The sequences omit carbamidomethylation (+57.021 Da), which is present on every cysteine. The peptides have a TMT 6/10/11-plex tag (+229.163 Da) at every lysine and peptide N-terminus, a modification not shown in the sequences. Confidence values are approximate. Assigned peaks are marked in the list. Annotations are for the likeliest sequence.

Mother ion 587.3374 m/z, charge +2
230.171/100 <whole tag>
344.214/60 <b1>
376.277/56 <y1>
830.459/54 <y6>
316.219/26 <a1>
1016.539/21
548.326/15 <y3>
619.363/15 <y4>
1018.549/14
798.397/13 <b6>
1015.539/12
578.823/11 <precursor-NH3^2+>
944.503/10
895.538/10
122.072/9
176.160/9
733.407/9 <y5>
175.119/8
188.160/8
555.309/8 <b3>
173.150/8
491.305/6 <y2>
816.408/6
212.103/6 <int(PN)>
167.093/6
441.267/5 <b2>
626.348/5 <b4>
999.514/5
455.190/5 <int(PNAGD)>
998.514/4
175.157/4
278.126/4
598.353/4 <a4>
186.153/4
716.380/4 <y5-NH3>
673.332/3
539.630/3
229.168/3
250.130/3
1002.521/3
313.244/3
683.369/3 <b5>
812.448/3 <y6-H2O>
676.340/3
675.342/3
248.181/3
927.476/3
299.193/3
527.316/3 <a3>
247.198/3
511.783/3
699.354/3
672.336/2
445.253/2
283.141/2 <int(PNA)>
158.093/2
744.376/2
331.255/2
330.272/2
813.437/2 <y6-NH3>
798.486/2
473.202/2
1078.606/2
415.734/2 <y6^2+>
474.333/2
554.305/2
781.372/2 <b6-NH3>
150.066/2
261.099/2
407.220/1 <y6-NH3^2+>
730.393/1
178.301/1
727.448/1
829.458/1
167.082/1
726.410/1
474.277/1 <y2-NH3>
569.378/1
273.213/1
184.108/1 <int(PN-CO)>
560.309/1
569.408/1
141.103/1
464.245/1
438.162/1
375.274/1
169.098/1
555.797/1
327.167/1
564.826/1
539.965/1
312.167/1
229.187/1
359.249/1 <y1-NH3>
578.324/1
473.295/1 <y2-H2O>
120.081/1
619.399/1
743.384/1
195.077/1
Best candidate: NPNAGDK (confident, 99%)
Explained intensity: 64%
Cleavages seen: 6 of 6
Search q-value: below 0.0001
Source protein: DnaJ homolog subfamily A member 2 (Dnaja2, Q9QYJ0)
Species: Mus musculus
Neutral mass: 1172.660 Da

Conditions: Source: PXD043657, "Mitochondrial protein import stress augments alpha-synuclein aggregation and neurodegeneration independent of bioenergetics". The sample was sourced from Mus musculus. Sample conditions: material: spinal cord, Triton X-100 insoluble fraction; extract: 0.5% Triton X-100 insoluble fraction. Peptides were generated by digestion with trypsin. Source instrument: Orbitrap Fusion Lumos.